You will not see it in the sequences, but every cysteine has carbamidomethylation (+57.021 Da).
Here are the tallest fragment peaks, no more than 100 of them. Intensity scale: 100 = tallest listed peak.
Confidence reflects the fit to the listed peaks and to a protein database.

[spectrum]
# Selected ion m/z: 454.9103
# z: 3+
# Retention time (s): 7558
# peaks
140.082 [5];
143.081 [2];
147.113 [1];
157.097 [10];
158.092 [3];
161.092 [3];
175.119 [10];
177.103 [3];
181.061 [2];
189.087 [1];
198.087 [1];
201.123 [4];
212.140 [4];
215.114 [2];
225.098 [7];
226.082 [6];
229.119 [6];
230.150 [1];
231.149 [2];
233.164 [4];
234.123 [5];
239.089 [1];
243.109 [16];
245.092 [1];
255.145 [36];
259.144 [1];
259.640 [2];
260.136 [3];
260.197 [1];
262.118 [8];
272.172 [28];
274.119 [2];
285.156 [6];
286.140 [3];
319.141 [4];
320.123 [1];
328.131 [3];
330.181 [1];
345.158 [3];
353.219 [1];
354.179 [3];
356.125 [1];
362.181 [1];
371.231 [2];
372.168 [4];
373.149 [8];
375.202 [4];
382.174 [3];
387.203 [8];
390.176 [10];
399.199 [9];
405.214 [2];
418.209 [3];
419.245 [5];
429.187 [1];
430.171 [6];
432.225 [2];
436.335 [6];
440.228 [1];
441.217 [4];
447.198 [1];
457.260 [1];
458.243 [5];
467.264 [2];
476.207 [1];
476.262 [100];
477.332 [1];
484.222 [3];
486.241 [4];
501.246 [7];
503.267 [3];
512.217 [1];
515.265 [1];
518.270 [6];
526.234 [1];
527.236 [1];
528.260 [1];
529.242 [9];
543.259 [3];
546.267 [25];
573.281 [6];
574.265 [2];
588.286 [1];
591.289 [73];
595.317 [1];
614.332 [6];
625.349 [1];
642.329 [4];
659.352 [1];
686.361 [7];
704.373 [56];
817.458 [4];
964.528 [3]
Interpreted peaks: y1 (175.119), y2 (272.172), y3 (419.245), y4 (476.262), y5 (591.289), y6 (704.373), y7 (817.458), y8 (964.528), b2 (157.097), b3 (285.156), b4 (399.199), b5 (546.267), b6 (659.352), y1-NH3 (158.092), y2-NH3 (255.145), y5-H2O (573.281), y5-NH3 (574.265), y6-H2O (686.361), b4-NH3 (382.174), b5-H2O (528.260), b5-NH3 (529.242), b6-NH3 (642.329), a5 (518.270), internal LD-CO (201.123), internal QN-CO (215.114), internal LD (229.119), internal NF-CO (234.123), internal QN (243.109), internal NF (262.118), internal LDG (286.140), internal DGF (320.123), internal NFI (375.202), internal QNF (390.176)
Sequence: GVQNFILDGFPR
P(correct): 99%
Close rivals: nothing close
Modified residues: none
Formula: C63H95N17O17
Mass error: -0.1 ppm
Bonds covered: 10 of 11
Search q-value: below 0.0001

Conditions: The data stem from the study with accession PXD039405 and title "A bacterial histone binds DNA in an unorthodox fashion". Digestion: trypsin. Fragmentation technique: HCD.